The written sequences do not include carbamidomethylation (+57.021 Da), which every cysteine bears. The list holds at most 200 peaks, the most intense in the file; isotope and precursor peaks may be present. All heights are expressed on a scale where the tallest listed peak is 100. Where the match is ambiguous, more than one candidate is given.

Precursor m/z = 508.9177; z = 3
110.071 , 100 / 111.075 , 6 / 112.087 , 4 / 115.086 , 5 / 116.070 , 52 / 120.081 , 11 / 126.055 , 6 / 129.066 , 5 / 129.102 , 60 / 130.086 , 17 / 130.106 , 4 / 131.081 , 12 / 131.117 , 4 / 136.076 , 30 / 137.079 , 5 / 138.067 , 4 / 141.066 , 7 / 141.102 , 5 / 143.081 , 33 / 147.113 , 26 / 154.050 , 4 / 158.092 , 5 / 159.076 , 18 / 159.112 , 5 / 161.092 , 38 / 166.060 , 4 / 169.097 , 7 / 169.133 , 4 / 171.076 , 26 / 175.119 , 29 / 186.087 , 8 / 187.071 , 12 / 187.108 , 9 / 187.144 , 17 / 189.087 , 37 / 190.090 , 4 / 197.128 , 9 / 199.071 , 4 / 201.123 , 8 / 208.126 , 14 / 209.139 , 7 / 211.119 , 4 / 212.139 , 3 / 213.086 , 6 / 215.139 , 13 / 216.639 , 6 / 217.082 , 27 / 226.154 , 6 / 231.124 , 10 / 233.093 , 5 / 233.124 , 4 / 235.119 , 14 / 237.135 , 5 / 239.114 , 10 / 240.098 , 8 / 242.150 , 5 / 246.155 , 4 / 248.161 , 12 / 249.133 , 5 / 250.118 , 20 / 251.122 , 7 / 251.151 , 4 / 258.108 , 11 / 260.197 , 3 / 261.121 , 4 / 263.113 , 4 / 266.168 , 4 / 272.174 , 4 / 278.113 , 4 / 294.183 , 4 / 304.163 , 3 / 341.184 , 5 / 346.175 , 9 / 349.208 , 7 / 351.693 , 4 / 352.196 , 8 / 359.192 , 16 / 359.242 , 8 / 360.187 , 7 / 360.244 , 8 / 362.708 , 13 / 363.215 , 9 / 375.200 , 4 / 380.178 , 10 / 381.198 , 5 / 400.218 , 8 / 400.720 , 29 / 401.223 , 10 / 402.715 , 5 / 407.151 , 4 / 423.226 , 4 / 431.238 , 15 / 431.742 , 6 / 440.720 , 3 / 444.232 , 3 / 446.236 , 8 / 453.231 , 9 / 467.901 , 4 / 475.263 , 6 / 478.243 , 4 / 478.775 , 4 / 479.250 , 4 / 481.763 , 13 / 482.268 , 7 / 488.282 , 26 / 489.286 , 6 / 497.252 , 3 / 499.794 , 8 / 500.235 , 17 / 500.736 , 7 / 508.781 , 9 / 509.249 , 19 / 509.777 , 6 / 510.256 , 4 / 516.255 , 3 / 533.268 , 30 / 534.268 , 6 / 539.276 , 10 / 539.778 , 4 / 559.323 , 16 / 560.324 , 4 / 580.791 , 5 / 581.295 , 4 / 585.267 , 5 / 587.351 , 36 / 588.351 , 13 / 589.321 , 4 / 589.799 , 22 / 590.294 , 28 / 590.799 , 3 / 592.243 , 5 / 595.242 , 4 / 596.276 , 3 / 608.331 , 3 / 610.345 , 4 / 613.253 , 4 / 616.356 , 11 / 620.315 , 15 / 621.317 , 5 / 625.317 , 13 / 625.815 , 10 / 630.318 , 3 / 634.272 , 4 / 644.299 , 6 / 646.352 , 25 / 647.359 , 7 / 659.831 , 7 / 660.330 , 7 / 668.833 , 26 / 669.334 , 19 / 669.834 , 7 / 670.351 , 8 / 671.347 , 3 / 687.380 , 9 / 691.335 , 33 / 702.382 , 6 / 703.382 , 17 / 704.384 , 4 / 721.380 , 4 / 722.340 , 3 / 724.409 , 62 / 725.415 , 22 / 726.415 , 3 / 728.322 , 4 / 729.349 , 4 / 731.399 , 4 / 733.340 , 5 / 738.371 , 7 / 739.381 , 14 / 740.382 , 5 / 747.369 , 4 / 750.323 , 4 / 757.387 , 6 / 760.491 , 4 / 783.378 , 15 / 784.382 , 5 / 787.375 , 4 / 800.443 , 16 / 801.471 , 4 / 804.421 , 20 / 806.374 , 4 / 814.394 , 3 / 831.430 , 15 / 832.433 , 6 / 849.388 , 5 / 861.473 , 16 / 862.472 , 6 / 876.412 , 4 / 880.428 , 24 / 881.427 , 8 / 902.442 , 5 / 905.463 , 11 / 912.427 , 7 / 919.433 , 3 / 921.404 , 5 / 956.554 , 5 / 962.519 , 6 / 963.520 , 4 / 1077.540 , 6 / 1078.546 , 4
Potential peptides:
- STSATDTHHVELAR, 0.99
Mods: none
Molecular formula: C62H101N21O24
Monoisotopic mass: 1523.7328 Da
Precursor error: -1.0 ppm
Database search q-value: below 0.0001
From protein: Branched-chain alpha-ketoacid dehydrogenase kinase (Bckdk, O55028)
Position in protein: 31-44
Protein's organism: Mus musculus
Residues whose order the peaks leave open: S1-T2
Annotated peaks: 110.07 [immonium H] | 111.08 [immonium H isotope] | 112.09 [immonium R-NH3] | 158.09 [y1-NH3] | 161.09 [a2] | 171.08 [b2-H2O] | 175.12 [y1] | 189.09 [b2] | 190.09 [b2 isotope] | 246.16 [y2] | 258.11 [b3-H2O] | 294.18 [y5(2+)] | 359.24 [y3] | 362.71 [y6(2+)] | 431.24 [y7(2+)] | 431.74 [y7(2+) isotope] | 481.76 [y8(2+)] | 482.27 [y8(2+) isotope] | 488.28 [y4] | 489.29 [y4 isotope] | 539.28 [y9(2+)] | 539.78 [y9(2+) isotope] | 580.79 [y10-H2O(2+)] | 581.30 [y10-H2O(2+) isotope] | 587.35 [y5] | 588.35 [y5 isotope] | 589.80 [y10(2+)] | 625.32 [y11(2+)] | 625.82 [y11(2+) isotope] | 659.83 [y12-H2O(2+)] | 660.33 [y12-H2O(2+) isotope] | 668.83 [y12(2+)] | 669.33 [y12(2+) isotope] | 669.83 [y12(2+) 2nd isotope] | 724.41 [y6] | 725.42 [y6 isotope] | 726.42 [y6 2nd isotope] | 861.47 [y7] | 862.47 [y7 isotope] | 962.52 [y8] | 963.52 [y8 isotope] | 1077.54 [y9] | 1078.55 [y9 isotope]

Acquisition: The material is from Mus musculus. Digested with trypsin. Instrument and fragmentation method: Orbitrap Exploris 480, HCD.